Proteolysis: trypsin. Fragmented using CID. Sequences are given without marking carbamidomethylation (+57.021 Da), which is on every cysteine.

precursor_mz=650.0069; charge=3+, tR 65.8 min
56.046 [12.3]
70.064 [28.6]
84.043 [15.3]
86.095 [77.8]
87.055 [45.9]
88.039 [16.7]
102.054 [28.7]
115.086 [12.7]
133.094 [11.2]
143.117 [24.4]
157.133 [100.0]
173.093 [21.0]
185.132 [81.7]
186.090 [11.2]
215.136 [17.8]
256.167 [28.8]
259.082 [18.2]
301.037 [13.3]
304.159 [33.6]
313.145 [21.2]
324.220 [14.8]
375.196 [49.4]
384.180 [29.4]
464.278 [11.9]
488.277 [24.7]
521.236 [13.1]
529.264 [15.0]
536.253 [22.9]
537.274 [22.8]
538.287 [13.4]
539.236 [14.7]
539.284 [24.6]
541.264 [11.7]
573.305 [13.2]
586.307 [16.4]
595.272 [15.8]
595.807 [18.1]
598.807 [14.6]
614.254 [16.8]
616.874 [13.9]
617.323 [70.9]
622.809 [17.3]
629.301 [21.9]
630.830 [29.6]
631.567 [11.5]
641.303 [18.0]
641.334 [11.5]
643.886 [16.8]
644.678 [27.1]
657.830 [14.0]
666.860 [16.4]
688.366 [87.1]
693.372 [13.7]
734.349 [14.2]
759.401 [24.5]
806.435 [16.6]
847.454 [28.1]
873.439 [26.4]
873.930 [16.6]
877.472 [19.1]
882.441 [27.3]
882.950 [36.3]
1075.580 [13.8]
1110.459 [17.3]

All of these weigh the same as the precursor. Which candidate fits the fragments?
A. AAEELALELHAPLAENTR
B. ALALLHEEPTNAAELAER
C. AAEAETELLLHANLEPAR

Candidate B.

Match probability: 99%
What each peak is:
- imm P, 70.064
- imm E-H2O, 84.043
- imm L/I, 86.095
- imm N, 87.055
- imm E, 102.054
- a2, 157.133
- b2, 185.132
- b3, 256.167
- y2, 304.159
- y3, 375.196
- y4, 488.277
- b10^2+, 538.287
- b11-H2O^2+, 586.307
- y5, 617.323
- b12^2+, 630.830
- b13-NH3^2+, 657.830
- y6, 688.366
- y7, 759.401
- y8, 873.439
- y16-NH3^2+, 873.930
- b8, 877.472
- y16^2+, 882.441
- y16^2+ isotope, 882.950
- b10, 1075.580